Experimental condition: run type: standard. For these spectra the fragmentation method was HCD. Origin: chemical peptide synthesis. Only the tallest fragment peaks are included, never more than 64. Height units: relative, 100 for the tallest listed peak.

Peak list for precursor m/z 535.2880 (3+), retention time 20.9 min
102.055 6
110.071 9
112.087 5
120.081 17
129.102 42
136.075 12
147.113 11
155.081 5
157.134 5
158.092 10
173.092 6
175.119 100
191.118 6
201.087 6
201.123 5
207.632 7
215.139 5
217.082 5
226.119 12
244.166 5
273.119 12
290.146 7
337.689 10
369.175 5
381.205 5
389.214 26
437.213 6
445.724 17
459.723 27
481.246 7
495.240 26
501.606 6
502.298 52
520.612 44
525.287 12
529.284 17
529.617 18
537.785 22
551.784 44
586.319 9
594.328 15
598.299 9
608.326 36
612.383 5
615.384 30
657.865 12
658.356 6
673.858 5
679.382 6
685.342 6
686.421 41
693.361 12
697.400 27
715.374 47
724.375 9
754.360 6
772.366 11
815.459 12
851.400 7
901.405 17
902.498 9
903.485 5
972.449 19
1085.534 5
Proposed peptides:
#1 TRRSNSSEALLVDR (confidence 99%)
Chemical formula: C64H114N24O24
Monoisotopic mass: 1602.8438 Da
Bonds covered: 11 of 13
Neutral mass: 1602.842 Da
Residues whose order the peaks leave open: S4-S6
Fragment ions:
ion	m/z
imm(E)	102.06
imm(R-NH3)	112.09
y1-NH3	158.09
int. EA-CO	173.09
y1	175.12
int. EA	201.09
b3 2+	207.63
int. SE	217.08
y2-NH3	273.12
y2	290.15
y3	389.21
b8 2+	459.72
b9 2+	495.24
y13 3+	501.61
y4	502.30
prec-H2O 3+	529.28
prec-NH3 3+	529.62
b10 2+	551.78
b11 2+	608.33
y5	615.38
b12 2+	657.87
y12 2+	673.86
b6-NH3	685.34
y6	686.42
b13 2+	715.37
b7-NH3	772.37
y7	815.46
b8-NH3	901.41
y8	902.50
b9-NH3	972.45
b10-NH3	1085.53